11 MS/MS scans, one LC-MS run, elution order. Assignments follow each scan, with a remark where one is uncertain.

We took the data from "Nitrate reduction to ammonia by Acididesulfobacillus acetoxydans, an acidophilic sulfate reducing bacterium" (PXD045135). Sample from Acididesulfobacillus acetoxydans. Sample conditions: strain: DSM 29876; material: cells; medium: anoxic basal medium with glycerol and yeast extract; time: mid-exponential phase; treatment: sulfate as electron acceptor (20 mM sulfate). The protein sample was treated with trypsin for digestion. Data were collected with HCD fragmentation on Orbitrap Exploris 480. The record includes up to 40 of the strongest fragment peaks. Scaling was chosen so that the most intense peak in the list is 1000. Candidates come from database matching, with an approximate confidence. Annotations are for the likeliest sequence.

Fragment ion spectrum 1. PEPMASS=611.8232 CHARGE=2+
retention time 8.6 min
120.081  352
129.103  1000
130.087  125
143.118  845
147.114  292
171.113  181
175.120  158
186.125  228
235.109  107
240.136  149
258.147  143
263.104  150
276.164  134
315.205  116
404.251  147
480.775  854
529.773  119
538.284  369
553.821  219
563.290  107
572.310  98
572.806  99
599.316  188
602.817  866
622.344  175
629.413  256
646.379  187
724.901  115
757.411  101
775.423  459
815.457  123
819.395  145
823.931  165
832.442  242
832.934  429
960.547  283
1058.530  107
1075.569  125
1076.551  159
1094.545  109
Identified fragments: 129.10 is y1-18, 602.82 is prec-18(2+), 480.78 is y8(2+), 775.42 is y6, 538.28 is y9(2+), 120.08 is immonium F, 147.11 is y1, 960.55 is y8, 186.13 is int GK, 646.38 is y5, 263.10 is b2, 404.25 is y3, 819.40 is b7, 258.15 is y2-18, 130.09 is y1-17, 1075.57 is y9, 529.77 is y9-17(2+), 1058.53 is b9-18, 235.11 is a2, 757.41 is y6-18
What it could be:
* FDGKELEKEK 99%

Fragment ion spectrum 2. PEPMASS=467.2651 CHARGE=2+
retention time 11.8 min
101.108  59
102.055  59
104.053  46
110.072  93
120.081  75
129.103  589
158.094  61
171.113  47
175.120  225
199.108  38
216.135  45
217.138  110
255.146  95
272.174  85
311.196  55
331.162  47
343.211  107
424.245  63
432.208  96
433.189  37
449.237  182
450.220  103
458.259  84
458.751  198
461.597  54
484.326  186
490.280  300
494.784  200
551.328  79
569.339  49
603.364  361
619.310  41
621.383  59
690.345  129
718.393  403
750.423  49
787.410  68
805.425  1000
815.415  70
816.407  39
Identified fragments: 805.43 is y7, 718.39 is y6, 603.36 is y5, 490.28 is y4, 175.12 is y1, 458.75 is prec-17(2+), 343.21 is y3, 255.15 is y2-17, 272.17 is y2, 458.26 is prec-18(2+), 120.08 is immonium F, 787.41 is y7-18, 158.09 is y1-17, 101.11 is a1, 331.16 is b3, 216.14 is b2, 199.11 is b2-17
What it could be:
* KSDLFAPR 99%

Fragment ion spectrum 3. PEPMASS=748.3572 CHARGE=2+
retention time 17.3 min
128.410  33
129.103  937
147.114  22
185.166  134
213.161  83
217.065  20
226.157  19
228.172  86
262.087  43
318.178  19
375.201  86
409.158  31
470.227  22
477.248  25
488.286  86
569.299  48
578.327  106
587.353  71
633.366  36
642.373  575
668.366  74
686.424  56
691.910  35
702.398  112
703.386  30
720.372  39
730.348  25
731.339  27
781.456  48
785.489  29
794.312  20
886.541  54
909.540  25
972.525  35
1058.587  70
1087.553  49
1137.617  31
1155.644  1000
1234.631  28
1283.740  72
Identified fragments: 129.10 is y1-18, 702.40 is y6, 1087.55 is y10, 262.09 is b2, 972.53 is y9, 409.16 is b3, 1234.63 is y11, 477.25 is y4, 147.11 is y1, 794.31 is b7
What it could be:
* M[+15.9949]NFDGNVPKGWSK 90%
Probably co-isolated: IVKPGDTVVVIGGGGK (2+, m/z 748.45): 213.16 is b2, 318.18 is y4, 375.20 is y5, 488.29 is y6, 587.35 is y7, 686.42 is y8, 785.49 is y9, 886.54 is y10, 909.54 is b9, 1058.59 is y12, 1155.64 is y13, 1283.74 is y14

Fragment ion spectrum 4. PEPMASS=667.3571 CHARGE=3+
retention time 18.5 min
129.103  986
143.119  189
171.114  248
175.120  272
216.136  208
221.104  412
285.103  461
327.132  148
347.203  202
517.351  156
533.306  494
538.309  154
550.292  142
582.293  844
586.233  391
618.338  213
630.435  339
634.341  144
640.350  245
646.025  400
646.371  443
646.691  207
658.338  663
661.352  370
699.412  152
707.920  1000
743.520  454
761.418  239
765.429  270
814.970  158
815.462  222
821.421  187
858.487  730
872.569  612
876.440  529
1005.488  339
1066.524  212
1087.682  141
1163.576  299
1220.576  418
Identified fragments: 707.92 is y12(2+), 129.10 is y1-18, 858.49 is y15(2+), 872.57 is y7, 285.10 is b2, 743.52 is y6, 221.10 is b2-64, 646.03 is prec-64(3+), 586.23 is b5, 661.35 is prec-18(3+), 630.44 is y5, 765.43 is y13(2+), 814.97 is y14(2+), 517.35 is y4, 699.41 is y12-17(2+), 1087.68 is y9
What it could be:
* M[+15.9949]HSVDPTESKEILTRLK 99%
Probably co-isolated: IGGTEDDISVTAR (2+, m/z 667.34): 171.11 is b2, 175.12 is y1, 533.31 is y5, 761.42 is y7, 1005.49 is y9, 1220.58 is y12

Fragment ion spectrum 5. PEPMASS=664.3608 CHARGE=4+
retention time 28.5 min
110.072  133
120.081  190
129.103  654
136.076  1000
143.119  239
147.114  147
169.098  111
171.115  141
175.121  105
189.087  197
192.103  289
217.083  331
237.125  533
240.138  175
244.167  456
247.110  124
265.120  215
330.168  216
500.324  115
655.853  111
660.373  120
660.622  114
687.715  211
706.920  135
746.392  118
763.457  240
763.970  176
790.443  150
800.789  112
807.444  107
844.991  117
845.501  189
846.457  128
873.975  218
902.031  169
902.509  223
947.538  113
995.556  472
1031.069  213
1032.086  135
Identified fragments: 136.08 is immonium Y, 129.10 is y1-18, 237.13 is a2, 995.56 is y17(2+), 244.17 is y2, 217.08 is int SE, 330.17 is int SEI, 265.12 is b2, 1031.07 is y18(2+), 687.72 is y18(3+), 189.09 is int TS, 120.08 is immonium F, 240.14 is int APA, 147.11 is y1, 846.46 is y14-17(2+), 247.11 is b2-18, 169.10 is int AP
What it could be:
* YTSEIAPALQQKFGYKNVMQIPK 60%

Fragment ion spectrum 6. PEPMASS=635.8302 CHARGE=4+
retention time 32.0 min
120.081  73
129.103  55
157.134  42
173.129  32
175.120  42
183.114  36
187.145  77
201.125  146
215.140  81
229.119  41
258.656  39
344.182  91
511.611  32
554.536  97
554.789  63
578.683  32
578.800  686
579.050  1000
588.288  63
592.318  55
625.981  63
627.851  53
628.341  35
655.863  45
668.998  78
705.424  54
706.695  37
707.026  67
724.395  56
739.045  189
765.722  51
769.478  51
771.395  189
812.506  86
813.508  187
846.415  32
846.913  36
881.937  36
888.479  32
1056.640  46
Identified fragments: 579.05 is y20(4+) M+1, 578.80 is y20(4+), 739.05 is y19(3+), 771.40 is y20(3+), 201.13 is a2, 554.54 is y19(4+), 669.00 is y17(3+), 120.08 is immonium F, 707.03 is y18(3+) M+1, 588.29 is y15(3+), 554.79 is y19(4+) M+1, 625.98 is y16(3+), 175.12 is y1, 229.12 is b2, 258.66 is y4(2+), 706.70 is y18(3+), 881.94 is y15(2+), 846.91 is y14(2+) M+1, 888.48 is b9-18, 846.42 is y14(2+)
What it could be:
* EVPPLEIAGEEEGRLFEEGRQR 90%

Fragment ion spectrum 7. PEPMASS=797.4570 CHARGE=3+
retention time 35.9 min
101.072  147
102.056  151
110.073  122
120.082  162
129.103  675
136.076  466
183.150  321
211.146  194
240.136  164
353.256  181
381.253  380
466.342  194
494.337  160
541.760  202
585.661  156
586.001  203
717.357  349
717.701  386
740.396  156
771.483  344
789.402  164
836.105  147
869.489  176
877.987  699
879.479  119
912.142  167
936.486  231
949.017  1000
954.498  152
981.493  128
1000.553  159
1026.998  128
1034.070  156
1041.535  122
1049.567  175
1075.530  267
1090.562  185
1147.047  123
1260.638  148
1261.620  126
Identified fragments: 949.02 is y19(2+), 129.10 is y1-18, 381.25 is b4, 183.15 is a2, 211.15 is b2, 466.34 is a5, 353.26 is a4, 494.34 is b5, 1000.55 is y10, 1034.07 is y21(2+), 102.06 is immonium E, 1260.64 is y12, 101.07 is immonium Q
What it could be:
* LPIGIPGGVVVKMEGNTVTVQGPK 90%

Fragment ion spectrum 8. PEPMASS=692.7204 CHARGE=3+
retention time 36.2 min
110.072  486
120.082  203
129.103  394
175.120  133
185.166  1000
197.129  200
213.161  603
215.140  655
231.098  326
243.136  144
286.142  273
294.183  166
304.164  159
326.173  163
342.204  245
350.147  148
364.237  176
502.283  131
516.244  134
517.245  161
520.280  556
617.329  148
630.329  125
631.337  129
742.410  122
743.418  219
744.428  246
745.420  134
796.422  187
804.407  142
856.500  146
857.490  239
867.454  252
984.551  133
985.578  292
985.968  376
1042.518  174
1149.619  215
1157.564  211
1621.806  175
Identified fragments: 110.07 is immonium H, 867.45 is y7, 120.08 is immonium F, 796.42 is y6, 364.24 is b3, 617.33 is y11-17(2+), 175.12 is y1, 502.28 is y4
What it could be:
* LLHAMIFTPGKAFFPVMR 90%

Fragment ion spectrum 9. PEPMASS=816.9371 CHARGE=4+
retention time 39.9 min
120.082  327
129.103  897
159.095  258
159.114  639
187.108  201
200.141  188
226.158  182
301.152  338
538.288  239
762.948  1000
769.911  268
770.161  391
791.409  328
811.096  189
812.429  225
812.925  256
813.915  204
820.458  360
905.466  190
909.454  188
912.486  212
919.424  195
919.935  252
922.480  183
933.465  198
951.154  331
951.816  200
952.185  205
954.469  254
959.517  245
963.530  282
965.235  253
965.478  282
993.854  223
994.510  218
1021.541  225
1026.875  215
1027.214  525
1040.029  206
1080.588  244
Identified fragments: 762.95 is y14(2+), 129.10 is y1-18, 159.11 is a2, 1027.21 is y27(3+) M+1, 820.46 is y15(2+), 301.15 is b3, 951.15 is y25(3+), 120.08 is immonium F, 812.43 is prec-18(4+), 1026.88 is y27(3+), 187.11 is b2, 919.42 is b16(2+)
What it could be:
* SVNLSAENKYSFWVDPAANKIEIKNAVEK 60%

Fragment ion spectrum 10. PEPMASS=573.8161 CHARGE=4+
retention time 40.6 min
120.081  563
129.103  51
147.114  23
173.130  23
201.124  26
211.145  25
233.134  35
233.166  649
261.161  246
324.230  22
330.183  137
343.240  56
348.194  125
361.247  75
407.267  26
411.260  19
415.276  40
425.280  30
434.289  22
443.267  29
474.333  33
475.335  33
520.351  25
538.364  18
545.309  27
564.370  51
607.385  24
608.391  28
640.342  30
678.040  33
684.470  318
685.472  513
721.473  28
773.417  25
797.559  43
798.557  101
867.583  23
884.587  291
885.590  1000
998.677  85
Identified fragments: 120.08 is immonium F, 233.13 is a2, 678.04 is y18(3+), 640.34 is y17(3+), 545.31 is y5, 773.42 is y7
What it could be:
* M[+15.9949]IIIGERINGMFKDIGEALR 30%
* MIIIGERINGM[+15.9949]FKDIGEALR 25%
The site of the modification is ambiguous.
Probably co-isolated: FLSLPIITLK (2+, m/z 572.88): 147.11 is y1, 261.16 is b2, 348.19 is b3, 361.25 is y3, 684.47 is y6, 884.59 is y8

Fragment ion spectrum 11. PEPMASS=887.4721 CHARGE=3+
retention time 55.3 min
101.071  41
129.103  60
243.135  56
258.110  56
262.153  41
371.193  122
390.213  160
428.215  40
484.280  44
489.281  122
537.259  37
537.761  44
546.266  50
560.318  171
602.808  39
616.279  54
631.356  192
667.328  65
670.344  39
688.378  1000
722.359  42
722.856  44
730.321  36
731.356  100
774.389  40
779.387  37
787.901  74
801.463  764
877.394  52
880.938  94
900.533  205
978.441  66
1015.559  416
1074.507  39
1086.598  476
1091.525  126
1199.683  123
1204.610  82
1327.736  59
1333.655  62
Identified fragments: 688.38 is y8, 801.46 is y9, 1086.60 is y12, 1015.56 is y11, 900.53 is y10, 631.36 is y7, 560.32 is y6, 390.21 is y4, 1091.53 is b10, 1199.68 is y13, 489.28 is y5, 371.19 is int LEQ, 731.36 is b13(2+), 880.94 is b16(2+), 1204.61 is b11, 787.90 is b14(2+), 978.44 is b9, 667.33 is b12(2+), 1333.66 is b12, 1327.74 is y14, 243.14 is int LE, 258.11 is int EQ, 616.28 is b6, 877.39 is b8, 546.27 is b10(2+), 484.28 is int ILEQ, 537.76 is b10-18(2+) M+1, 722.86 is b13-18(2+) M+1, 722.36 is b13-18(2+), 262.15 is y2, 101.07 is immonium Q, 428.22 is int QLAD, 602.81 is b11(2+), 1074.51 is b10-17, 779.39 is b14-17(2+), 537.26 is b10-18(2+), 730.32 is b7
What it could be:
* GM[+15.9949]KGPENFTILEQLADVIGAAVGASR 99%